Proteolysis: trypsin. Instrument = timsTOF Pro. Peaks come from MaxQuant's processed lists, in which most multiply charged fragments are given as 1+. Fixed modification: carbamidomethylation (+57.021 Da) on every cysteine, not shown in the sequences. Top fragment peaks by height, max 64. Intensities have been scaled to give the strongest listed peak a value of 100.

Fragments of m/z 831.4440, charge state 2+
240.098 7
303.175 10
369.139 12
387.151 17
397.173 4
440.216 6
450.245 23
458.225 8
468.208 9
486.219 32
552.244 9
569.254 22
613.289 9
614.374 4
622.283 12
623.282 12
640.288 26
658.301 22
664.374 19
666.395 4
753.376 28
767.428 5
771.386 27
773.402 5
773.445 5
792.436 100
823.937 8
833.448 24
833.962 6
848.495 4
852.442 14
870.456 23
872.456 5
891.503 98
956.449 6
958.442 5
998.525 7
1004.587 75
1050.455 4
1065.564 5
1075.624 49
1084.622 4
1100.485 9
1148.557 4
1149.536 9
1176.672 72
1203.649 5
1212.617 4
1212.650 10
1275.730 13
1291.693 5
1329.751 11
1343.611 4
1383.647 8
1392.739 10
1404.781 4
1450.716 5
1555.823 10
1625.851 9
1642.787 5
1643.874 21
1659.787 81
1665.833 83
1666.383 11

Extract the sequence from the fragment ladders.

Precursor: m/z 831.4440; charge: 2+; neutral mass: 1660.873 Da.

Stepping through the y ions from the C-terminus, beginning from water plus a proton (19.018):
y2 303.175: +284.157 = a gap consistent with Q + R
y3 450.245: +147.070 = F
y? 664.374: +214.129 = a gap consistent with L/I + T
y? 792.436: +128.062 = Q
y? 891.503: +99.067 = V
y? 1004.587: +113.084 = L/I
y? 1075.624: +71.037 = A
y? 1176.672: +101.048 = T
y? 1275.730: +99.058 = V
y? 1404.781: +129.051 = E
Final y -> MH+: 257.10 = a gap consistent with A + W, or C(+57.02) + P, or E + Q

b-ion series, N-terminus onward, starting at 1.007 (a proton):
b? 387.151: +386.144 = a stretch of undetermined residues
b? 486.219: +99.068 = V
b? 658.301: +172.082 = a gap consistent with A + T
b? 771.386: +113.085 = L/I
b? 870.456: +99.070 = V
b? 1212.650: +342.194 = a gap consistent with R + W
Step from the final b ion to the whole peptide (MH+ - H2O): 431.22 = a stretch of undetermined residues

These steps get as far as (257.10 Da)EVTALVQ(214.129 Da)F(284.157 Da), leaving the gaps open. Mass does not tell L from I, so L stands for either.

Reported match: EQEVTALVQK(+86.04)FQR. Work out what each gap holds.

- EQ: calculated 257.101, observed 257.10
- K(+86.04): calculated 214.132, observed 214.129
- QR: calculated 284.160, observed 284.157
Its calculated mass is 1660.878 Da, and the precursor gives 1660.873.

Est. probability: 90%
Explained peaks:
240.10 → b2-H2O
303.18 → y2
369.14 → b3-H2O
387.15 → b3
450.25 → y3
458.23 → a4
468.21 → b4-H2O
486.22 → b4
569.25 → b5-H2O
640.29 → b6-H2O
658.30 → b6
664.37 → y4
753.38 → b7-H2O
771.39 → b7
792.44 → y5
852.44 → b8-H2O
870.46 → b8
891.50 → y6
1004.59 → y7
1075.62 → y8
1176.67 → y9
1212.65 → b10
1275.73 → y10
1404.78 → y11